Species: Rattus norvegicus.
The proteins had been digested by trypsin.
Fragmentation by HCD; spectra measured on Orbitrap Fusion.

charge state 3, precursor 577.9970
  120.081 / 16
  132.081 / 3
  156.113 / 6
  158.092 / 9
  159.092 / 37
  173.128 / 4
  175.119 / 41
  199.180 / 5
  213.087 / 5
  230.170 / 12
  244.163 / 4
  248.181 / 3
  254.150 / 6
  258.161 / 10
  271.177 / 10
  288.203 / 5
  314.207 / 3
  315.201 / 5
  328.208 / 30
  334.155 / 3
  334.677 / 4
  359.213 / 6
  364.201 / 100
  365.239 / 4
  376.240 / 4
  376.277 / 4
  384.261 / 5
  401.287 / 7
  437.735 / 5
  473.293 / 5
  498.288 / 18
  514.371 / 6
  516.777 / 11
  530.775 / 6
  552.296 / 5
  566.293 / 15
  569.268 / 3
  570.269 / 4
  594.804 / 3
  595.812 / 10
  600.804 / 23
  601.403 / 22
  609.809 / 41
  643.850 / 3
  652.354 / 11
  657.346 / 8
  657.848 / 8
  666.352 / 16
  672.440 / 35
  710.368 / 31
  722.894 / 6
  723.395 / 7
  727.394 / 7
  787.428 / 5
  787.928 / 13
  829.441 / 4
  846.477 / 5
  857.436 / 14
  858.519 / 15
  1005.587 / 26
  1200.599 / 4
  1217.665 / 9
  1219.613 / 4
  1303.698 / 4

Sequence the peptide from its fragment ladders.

The precursor ion at m/z 577.9970 carries charge 3+, so its neutral mass is 1730.969 Da.

The y series is read from the C-terminus and starts from water plus a proton (19.018):
y1 175.119: +156.101 = R
y2 288.203: +113.084 = L/I
y3 401.287: +113.084 = L/I
y4 514.371: +113.084 = L/I
y5 601.403: +87.032 = S
y6 672.440: +71.037 = A
y7 858.519: +186.079 = W
y8 1005.587: +147.068 = F
y10 1217.665: +212.078 = possibly D + P (order not shown)
Beyond the last y ion, up to the whole peptide (MH+): 514.31 = possibly E + R, or V + W, after taking off the terminal +229.16 (order not shown)

From a start of one proton (1.007), the b ions read from the N-terminal end:
b1 359.213: +358.206 = E with the terminal +229.16
b ion 727.394: +368.181 = an unassigned stretch

Between the cleavages of b 359.213 and y 1217.665, by the precursor mass: 156.11 = R

From these steps alone: [+229.1629]-ER[212.078]FWASLLLR. Any L could be I.

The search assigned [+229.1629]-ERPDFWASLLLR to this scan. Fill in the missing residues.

PD accounts for the 212.078 gap (calc. 212.080).
Its calculated mass is 1730.967 Da, and the precursor gives 1730.969.

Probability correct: 99%
Fragment ions:
b4^2 364.20
b8^2 609.81
y1 175.12
imm(W) 159.09
y6 672.44
b4-17 710.37
y6-17^2 328.21
y8 1005.59
b8-18^2 600.80
y5 601.40
b2-17 498.29
b9^2 666.35
imm(F) 120.08
b7^2 566.29
y7 858.52
b5-17 857.44
cleaved tag 230.17
b2^2 258.16
y2-17 271.18
y1-17 158.09
y10 1217.67
b9-18^2 M+1 657.85
b9-18^2 657.35
y3 401.29
b10^2 M+1 723.40
b4 727.39
y4 514.37
b6^2 530.78
b10^2 722.89
b1 359.21
int. PD 213.09
b5^2 437.74
y9-17^2 552.30
y3-17 384.26
y2 288.20
b8-18 1200.60
int. FW 334.16
int. SLL 314.21